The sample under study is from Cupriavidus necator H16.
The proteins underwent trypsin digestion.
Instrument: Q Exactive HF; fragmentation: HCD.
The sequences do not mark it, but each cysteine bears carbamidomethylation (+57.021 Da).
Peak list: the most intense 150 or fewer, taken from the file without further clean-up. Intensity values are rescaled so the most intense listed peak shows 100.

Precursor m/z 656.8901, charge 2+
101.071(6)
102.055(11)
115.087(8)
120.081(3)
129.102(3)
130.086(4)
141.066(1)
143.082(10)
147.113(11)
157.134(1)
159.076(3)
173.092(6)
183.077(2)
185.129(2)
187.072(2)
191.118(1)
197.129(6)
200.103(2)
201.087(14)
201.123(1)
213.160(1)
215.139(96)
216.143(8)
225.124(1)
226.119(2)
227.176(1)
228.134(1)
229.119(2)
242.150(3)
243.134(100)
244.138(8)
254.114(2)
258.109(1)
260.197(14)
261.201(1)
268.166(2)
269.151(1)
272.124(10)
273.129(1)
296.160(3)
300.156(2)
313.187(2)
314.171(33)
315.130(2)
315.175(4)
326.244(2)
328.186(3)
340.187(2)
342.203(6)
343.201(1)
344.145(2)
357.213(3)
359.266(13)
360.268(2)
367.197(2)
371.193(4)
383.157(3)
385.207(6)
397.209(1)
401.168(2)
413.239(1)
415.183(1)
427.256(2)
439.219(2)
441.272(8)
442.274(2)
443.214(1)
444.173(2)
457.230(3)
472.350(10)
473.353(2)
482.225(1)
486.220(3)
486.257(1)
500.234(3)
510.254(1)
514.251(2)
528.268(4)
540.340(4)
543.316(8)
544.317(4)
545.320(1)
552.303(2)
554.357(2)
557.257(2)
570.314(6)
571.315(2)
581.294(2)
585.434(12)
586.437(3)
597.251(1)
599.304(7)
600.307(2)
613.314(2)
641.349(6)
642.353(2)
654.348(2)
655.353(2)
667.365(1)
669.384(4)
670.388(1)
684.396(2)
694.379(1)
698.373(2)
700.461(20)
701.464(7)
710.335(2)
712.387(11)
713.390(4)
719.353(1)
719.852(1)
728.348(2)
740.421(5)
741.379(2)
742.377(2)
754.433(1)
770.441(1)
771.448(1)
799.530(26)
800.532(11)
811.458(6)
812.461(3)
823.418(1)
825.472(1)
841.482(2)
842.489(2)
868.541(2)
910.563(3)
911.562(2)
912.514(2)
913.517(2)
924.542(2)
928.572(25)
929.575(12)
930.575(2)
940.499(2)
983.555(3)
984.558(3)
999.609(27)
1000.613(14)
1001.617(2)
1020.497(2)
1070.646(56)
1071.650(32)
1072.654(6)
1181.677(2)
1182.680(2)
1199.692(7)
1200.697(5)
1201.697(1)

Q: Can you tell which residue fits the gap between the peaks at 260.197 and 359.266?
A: The residue mass of valine (V) is 99.068, which matches the gap of 99.069.

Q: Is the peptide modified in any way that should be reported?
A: Nope.

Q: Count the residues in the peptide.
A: The peptide has 12 residues.

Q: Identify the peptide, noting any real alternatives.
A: {"LEAAEVDLLVLK": "99%"}

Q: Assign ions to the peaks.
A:
243.134 → b(2)
215.139 → a(2)
1070.646 → y(10)
314.171 → b(3)
1071.650 → y(10) isotope
999.609 → y(9)
799.530 → y(7)
928.572 → y(8)
700.461 → y(6)
260.197 → y(2)
201.087 → int EA
1000.613 → y(9) isotope
359.266 → y(3)
929.575 → y(8) isotope
585.434 → y(5)
800.532 → y(7) isotope
147.113 → y(1)
102.055 → immonium E
143.082 → int AA
472.350 → y(4)
272.124 → int EAA
244.138 → b(2) isotope
216.143 → a(2) isotope
441.272 → int VDLL
115.087 → int AA-CO
701.464 → y(6) isotope
1199.692 → y(11)
173.092 → int EA-CO
385.207 → b(4)
1072.654 → y(10) 2nd isotope
342.203 → int DLL
1200.697 → y(11) isotope
130.086 → y(1)-NH3
315.175 → b(3) isotope
371.193 → int AAEV
129.102 → y(1)-H2O
457.230 → int EVDL
296.160 → b(3)-H2O
910.563 → y(8)-H2O
586.437 → y(5) isotope
357.213 → a(4)
328.186 → int VDL
613.314 → b(6)
1181.677 → y(11)-H2O
300.156 → int AEV
344.145 → int EVD
1182.680 → y(11)-H2O isotope
401.168 → int EAAE
229.119 → int EV
930.575 → y(8) 2nd isotope
1001.617 → y(9) 2nd isotope
473.353 → y(4) isotope
183.077 → int EA-H2O
326.244 → int LLV
254.114 → int EAA-H2O
360.268 → y(3) isotope
367.197 → b(4)-H2O
514.251 → b(5)
442.274 → int VDLL isotope
911.562 → y(8)-H2O isotope
710.335 → b(7)-H2O
728.348 → b(7)
261.201 → y(2) isotope
823.418 → b(8)-H2O
227.176 → int LL
415.183 → int AEVD
225.124 → b(2)-H2O
486.257 → a(5)
273.129 → int EAA isotope
201.123 → int EV-CO
1201.697 → y(11) 2nd isotope
213.160 → int LV
Likely co-fragmented peptide: DAQELLAIQAAAVQPVAEK, charge 3, m/z 655.69; its peaks: b(2) 187.072, b(3) 315.130, b(4) 444.173, y(5) 543.316, b(5) 557.257, b(7) 741.379, y(7) 770.441, y(8) 841.482, y(9) 912.514, y(10) 983.555